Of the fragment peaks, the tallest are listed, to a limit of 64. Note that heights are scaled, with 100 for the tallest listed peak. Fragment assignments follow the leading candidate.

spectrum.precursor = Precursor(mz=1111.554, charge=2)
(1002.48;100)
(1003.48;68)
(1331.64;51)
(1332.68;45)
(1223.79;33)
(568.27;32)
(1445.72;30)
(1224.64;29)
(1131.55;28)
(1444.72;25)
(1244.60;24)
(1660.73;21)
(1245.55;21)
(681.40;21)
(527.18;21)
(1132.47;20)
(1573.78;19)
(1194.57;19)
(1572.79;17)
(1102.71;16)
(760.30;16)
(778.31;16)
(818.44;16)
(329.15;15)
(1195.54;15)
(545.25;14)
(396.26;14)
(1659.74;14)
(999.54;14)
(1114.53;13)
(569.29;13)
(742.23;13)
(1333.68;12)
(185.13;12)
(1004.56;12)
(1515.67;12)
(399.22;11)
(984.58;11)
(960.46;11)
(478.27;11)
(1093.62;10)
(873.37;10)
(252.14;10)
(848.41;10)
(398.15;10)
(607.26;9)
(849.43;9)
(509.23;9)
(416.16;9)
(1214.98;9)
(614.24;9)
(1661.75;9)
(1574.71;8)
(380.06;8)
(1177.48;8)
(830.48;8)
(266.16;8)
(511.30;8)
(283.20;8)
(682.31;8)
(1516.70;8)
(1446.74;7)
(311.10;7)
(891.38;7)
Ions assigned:
283.20  y(2) +QK(+8.01)
396.26  y(3) +L
511.30  y(4) +D
568.27  y(5) +G
681.40  y(6) +I
818.44  y(7) +H
1002.48  y(9) +PS
1131.55  y(10) +E
1244.60  y(11) +L
1331.64  y(12) +S
1444.72  y(13) +L
1515.67  y(14) +A
1572.79  y(15) +G
1659.74  y(16) +S
830.48  y(16)²⁺
778.31  b(9)
891.38  b(10) +L
266.16  y(2)-NH3
984.58  y(9)-H2O
1114.53  y(10)-NH3
329.15  b(4)-H2O
416.16  b(5)-H2O
545.25  b(6)-H2O
760.30  b(9)-H2O
873.37  b(10)-H2O
960.46  b(11)-H2O
1102.71  parent-H2O²⁺
569.29  y(5) M+1
682.31  y(6) M+1
1003.48  y(9) M+1
1132.47  y(10) M+1
1245.55  y(11) M+1
1332.68  y(12) M+1
1516.70  y(14) M+1
1573.78  y(15) M+1
Assignment: SGTTSESGALSLEPSHIGDLQK(+8.01), 99%
Mods: a heavy SILAC label on K22
Chemical formula: C86[13C]6H152N24[15N]2O37
Matched intensity: 65%
Source protein: FMR1-interacting protein NUFIP2 (NUFIP2, Q7Z417)
Position in protein: 582-603
Species: Homo sapiens
Precursor neutral mass: 2221.093 Da
Order taken from the database: S1-E6, P14-S15, Q21-K22

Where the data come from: Sample from Homo sapiens. Run on Orbitrap Fusion. Fragment m/z values are accurate only to about 0.5.